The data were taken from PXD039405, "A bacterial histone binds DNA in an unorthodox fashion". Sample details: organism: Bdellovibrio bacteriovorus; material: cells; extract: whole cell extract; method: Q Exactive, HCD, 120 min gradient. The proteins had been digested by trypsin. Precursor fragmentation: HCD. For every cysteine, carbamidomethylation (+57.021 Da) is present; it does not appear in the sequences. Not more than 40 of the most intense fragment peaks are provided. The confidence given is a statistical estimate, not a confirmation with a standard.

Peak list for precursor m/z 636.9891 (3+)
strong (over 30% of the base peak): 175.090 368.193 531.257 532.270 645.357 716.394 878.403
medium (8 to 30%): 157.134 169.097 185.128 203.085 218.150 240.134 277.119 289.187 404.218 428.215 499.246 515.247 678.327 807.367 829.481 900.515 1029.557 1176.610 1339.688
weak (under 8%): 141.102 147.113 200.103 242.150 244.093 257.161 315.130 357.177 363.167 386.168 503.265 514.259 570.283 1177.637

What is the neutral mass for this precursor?
(m/z − 1.00728) × 3 = 1907.945 Da.

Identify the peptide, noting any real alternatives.
AMPAAQYFEAIALQDAAK
Chance of being right: 0.99

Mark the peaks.
int. PA-CO = 141.102; y1 = 147.113; int. AI-CO = 157.134; int. PA = 169.097; a2 = 175.090; int. AI = 185.128; int. AQ = 200.103; b2 = 203.085; y2 = 218.150; int. PAA = 240.134; int. LQ = 242.150; int. QD = 244.093; int. FE = 277.119; y3 = 289.187; int. QDA = 315.130; int. LQD = 357.177; int. AQY = 363.167; int. PAAQ = 368.193; int. QDAA = 386.168; y4 = 404.218; int. ALQD = 428.215; y5-H2O = 514.259; y5-NH3 = 515.247; int. PAAQY = 531.257; y5 = 532.270; y6 = 645.357; int. PAAQYF = 678.327; y7 = 716.394; y8 = 829.481; y9 = 900.515; y10 = 1029.557; y12 = 1339.688

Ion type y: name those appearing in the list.
y1, y2, y3, y4, y5, y6, y7, y8, y9, y10 and y12.

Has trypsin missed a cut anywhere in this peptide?
No missed cleavages.

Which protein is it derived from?
Thiol:disulfide interchange protein (B9G79_14560, A0A1Z3NB67, Bdellovibrio bacteriovorus), residues 147 to 164.

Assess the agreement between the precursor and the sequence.
Using the theoretical m/z of 636.9890, one obtains an error of +0.2 ppm.